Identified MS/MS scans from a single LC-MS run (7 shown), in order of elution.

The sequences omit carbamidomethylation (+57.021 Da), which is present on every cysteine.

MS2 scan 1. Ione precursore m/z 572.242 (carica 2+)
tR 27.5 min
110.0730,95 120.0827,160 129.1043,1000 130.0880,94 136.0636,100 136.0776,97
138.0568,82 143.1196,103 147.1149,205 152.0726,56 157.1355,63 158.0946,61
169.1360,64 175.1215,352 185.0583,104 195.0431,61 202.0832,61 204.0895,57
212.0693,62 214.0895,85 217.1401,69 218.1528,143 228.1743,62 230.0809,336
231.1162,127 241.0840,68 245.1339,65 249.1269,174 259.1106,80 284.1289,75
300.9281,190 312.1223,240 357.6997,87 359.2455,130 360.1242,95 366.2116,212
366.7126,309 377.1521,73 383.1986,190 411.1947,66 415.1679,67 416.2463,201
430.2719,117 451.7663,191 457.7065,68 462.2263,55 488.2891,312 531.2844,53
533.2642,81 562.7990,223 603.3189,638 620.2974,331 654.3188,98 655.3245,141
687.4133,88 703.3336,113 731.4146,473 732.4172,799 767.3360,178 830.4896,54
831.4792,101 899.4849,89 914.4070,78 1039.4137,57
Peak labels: y1 147.1149; y2 218.1528; y4 462.2263; y5 533.2642; y6 620.2974; y7 767.3360; y8 914.4070; y8(2+) 457.7065; b2 230.0809; b3 377.1521; y1-H2O 129.1043; y1-NH3 130.0880; y7-CH4SO 703.3336; b2-H2O 212.0693; b3-NH3 360.1242; a2 202.0832; imm F 120.0827
Call: DNFM[Oxidation]SADEAK, almost certain
PTMs: oxidation on M4 | Calculated monoisotopic mass: 1142.4550 Da

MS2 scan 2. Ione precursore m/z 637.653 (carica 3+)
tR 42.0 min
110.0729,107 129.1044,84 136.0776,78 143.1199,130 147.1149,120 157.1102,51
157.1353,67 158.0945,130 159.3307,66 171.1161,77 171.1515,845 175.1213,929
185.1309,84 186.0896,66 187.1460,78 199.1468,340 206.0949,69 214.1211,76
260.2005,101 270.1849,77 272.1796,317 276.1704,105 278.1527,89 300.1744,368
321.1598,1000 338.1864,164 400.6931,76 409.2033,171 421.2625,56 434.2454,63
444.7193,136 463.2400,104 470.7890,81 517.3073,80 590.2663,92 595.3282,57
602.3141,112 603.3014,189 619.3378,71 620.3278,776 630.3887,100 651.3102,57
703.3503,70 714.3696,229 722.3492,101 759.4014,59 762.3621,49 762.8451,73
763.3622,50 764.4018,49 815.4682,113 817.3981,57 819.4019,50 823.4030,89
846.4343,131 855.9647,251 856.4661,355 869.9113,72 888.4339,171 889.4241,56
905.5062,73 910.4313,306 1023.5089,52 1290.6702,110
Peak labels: y1 147.1149; y5 651.3102; y6 722.3492; y7 823.4030; y8 910.4313; y9 1023.5089; b5 590.2663; b6 703.3503; b7 817.3981; b7(2+) 409.2033; b8 888.4339; b8(2+) 444.7193; y1-H2O 129.1044; y7-CH4SO 759.4014; y8-CH4SO 846.4343; b7-NH3(2+) 400.6931
Call: M[Oxidation]KANELNALSTAEM[Oxidation]VEK, highly likely
PTMs: oxidation on M1 and oxidation on M14 | Calculated monoisotopic mass: 1909.9125 Da
Probably mixed in: VVALVHGETSTGQIQELK/3 at m/z 637.03, with b2 199.1468; y2 260.2005; b3 270.1849; y4 517.3073; y5 630.3887; y7 815.4682; y12 1290.6702

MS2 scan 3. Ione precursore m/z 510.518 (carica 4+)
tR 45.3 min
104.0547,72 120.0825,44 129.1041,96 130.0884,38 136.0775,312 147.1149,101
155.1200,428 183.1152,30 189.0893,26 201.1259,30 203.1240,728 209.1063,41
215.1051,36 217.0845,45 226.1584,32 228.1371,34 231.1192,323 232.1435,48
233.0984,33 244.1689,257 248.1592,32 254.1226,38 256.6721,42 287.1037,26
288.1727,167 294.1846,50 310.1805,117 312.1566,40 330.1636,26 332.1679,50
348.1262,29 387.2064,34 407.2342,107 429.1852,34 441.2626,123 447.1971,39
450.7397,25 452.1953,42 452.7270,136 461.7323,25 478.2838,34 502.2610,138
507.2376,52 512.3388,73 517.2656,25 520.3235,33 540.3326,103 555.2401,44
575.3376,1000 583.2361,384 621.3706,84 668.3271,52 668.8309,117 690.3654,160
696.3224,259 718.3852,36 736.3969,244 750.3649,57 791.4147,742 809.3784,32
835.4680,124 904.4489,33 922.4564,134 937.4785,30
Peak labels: y1 147.1149; y2 294.1846; y5(2+) 312.1566; y7 809.3784; y8 937.4785; y12(2+) 668.8309; y13(2+) 750.3649; b4 441.2626; b5 540.3326; y1-H2O 129.1041; y1-NH3 130.0884; y9-NH3(2+) 517.2656; a5 512.3388; imm F 120.0825; imm Y 136.0775
Call: GRINVYGDNLKDAAEEFK, highly likely
PTMs: none | Calculated monoisotopic mass: 2038.0120 Da
Probably mixed in: AHGEGMIVDTIYPK/3 at m/z 510.93, with b2 209.1063; y2 244.1689; y3 407.2342; b5 452.1953; y4 520.3235; b6 583.2361; y5 621.3706; b7 696.3224; y6 736.3969; y7 835.4680

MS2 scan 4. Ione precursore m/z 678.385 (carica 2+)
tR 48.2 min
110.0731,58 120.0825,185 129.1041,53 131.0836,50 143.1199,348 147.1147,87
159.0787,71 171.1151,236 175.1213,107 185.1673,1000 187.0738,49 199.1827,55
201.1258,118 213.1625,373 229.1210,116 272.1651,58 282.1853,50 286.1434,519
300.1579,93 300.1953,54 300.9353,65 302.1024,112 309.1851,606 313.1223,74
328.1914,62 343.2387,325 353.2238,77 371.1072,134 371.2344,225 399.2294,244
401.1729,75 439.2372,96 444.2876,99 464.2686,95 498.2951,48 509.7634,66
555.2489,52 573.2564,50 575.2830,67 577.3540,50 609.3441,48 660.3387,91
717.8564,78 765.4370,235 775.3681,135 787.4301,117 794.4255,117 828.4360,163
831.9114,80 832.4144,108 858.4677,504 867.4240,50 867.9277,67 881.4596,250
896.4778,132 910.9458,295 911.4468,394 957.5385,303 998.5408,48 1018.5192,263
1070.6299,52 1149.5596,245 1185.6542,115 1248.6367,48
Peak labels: y1 147.1147; y3 343.2387; y4 444.2876; y7 787.4301; y8 858.4677; y9 957.5385; y10 1070.6299; y11 1185.6542; b2 171.1151; b3 286.1434; b4 399.2294; b5 498.2951; y1-H2O 129.1041; y6-NH3(2+) 328.1914; a2 143.1199; int. ADL 300.1579; int. ADD 302.1024; int. VADD 401.1729
Call: VADLVADDITPVK, almost certain
PTMs: none | Calculated monoisotopic mass: 1354.7344 Da
Probably mixed in: LVSAIDDAVMHSGQAVYTR/3 at m/z 678.35, with y1 175.1213; b2 213.1625; b3 300.1953; b4 371.2344; y3 439.2372; y5 609.3441; y7 794.4255; y8 881.4596; y9 1018.5192; y10 1149.5596; y11 1248.6367

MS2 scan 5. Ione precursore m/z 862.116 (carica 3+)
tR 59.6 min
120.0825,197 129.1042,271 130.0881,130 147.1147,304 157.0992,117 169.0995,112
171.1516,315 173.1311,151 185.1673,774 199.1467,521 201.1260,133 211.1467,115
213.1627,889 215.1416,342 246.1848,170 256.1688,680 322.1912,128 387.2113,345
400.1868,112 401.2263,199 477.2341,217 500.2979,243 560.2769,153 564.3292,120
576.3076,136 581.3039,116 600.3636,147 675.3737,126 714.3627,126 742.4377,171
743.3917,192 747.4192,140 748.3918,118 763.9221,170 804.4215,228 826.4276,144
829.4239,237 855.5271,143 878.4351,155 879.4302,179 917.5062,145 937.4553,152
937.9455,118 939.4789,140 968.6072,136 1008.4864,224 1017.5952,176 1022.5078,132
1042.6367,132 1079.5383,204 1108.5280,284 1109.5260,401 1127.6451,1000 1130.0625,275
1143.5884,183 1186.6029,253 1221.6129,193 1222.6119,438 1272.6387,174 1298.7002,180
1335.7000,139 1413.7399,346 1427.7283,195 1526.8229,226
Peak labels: y1 147.1147; y2 246.1848; y7 826.4276; y10 1143.5884; y11 1272.6387; y16(2+) 937.4553; y18(2+) 1022.5078; y19(2+) 1079.5383; y20(2+) 1130.0625; y21(2+) 1186.6029; b2 213.1627; y1-H2O 129.1042; y1-NH3 130.0881; a2 185.1673; imm F 120.0825
Call: IVITNGLEEETIEGFIEHNEAVK, highly likely
PTMs: none | Calculated monoisotopic mass: 2583.3068 Da
Probably mixed in: VVIDGNPLLEVVSQDK/2 at m/z 862.98, with b2 199.1467; y4 477.2341; y5 576.3076; y6 675.3737; y7 804.4215; y8 917.5062; y10 1127.6451; y13 1413.7399; y14 1526.8229

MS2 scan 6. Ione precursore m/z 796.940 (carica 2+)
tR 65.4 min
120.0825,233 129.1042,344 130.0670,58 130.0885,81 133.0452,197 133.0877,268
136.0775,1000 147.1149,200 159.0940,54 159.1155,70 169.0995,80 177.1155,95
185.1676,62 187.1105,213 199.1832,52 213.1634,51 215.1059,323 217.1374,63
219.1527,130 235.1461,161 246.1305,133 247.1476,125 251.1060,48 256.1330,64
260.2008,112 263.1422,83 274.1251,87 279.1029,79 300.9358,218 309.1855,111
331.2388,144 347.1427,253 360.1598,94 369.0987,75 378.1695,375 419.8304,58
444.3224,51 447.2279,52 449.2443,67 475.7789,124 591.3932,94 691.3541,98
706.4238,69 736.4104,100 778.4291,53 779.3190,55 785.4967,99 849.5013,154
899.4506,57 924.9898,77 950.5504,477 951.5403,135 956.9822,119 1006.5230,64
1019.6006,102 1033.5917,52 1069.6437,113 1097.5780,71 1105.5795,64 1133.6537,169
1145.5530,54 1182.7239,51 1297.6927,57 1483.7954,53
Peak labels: y6 736.4104; y7 849.5013; y9 1019.6006; y10 1133.6537; b2 187.1105; b3 347.1427; y7-CH4SO 785.4967; y10-CH4SO 1069.6437; b2-H2O 169.0995; a2 159.1155; imm C(cam) 133.0452
Call: SVCINGIITSILM[Oxidation]R, highly likely
PTMs: oxidation on M13 | Calculated monoisotopic mass: 1591.8426 Da
Probably mixed in: VDYVDGEKWSLM[Oxidation]PFDFLALK/3 at m/z 797.08, with y1 147.1149; b2 215.1059; y2 260.2008; y3 331.2388; b3 378.1695; y4 444.3224; y5 591.3932; y6 706.4238; y8 950.5504; y9 1097.5780; y12 1483.7954

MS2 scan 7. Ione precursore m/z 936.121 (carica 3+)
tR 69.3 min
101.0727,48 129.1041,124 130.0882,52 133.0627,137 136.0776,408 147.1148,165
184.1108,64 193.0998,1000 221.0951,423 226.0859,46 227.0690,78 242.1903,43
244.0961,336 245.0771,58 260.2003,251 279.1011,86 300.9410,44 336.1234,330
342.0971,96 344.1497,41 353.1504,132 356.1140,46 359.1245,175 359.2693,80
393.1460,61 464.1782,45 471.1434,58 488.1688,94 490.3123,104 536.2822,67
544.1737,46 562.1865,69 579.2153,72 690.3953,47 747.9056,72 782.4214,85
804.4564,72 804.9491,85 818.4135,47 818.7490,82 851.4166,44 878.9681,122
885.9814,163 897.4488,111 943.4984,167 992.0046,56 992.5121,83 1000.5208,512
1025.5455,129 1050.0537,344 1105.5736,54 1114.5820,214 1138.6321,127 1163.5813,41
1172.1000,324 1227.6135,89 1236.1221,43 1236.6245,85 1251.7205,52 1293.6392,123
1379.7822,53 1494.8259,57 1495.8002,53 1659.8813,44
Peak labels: y1 147.1148; y2 260.2003; y3 359.2693; y4 490.3123; y6 782.4214; y7 897.4488; y8 1025.5455; y9 1138.6321; y10 1251.7205; y11 1379.7822; y11(2+) 690.3953; y12(2+) 747.9056; y13(2+) 804.4564; y14(2+) 885.9814; y15(2+) 943.4984; y16(2+) 1000.5208; y17(2+) 1050.0537; y18(2+) 1114.5820; y19(2+) 1172.1000; y20(2+) 1236.1221; y21(2+) 1293.6392; b2 221.0951; b3 336.1234; b4 464.1782; b5 579.2153; y1-H2O 129.1041; y1-NH3 130.0882; y2-H2O 242.1903; y16-NH3(2+) 992.0046; y18-H2O(2+) 1105.5736; y19-NH3(2+) 1163.5813; y20-NH3(2+) 1227.6135; b5-NH3 562.1865; a2 193.0998; int. DQ 244.0961; int. YD 279.1011; int. DEV 344.1497; int. DQD 359.1245; int. NDY 393.1460; int. DQDE 488.1688; imm Q 101.0727; imm Y 136.0776; y16-NH3(2+)+i 992.5121; y20(2+)+i 1236.6245
Call: GYDQDEVNDYLDQIIKDYEMVLK, almost certain
PTMs: none | Calculated monoisotopic mass: 2805.3055 Da

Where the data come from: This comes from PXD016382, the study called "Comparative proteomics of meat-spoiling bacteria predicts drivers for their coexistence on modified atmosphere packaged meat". Sample details: material: bacterial cells; medium: meat simulation medium; time: exponential growth phase. The proteins underwent trypsin digestion. The mass spectrometer used was Q Exactive HF-X, with HCD as the fragmentation method.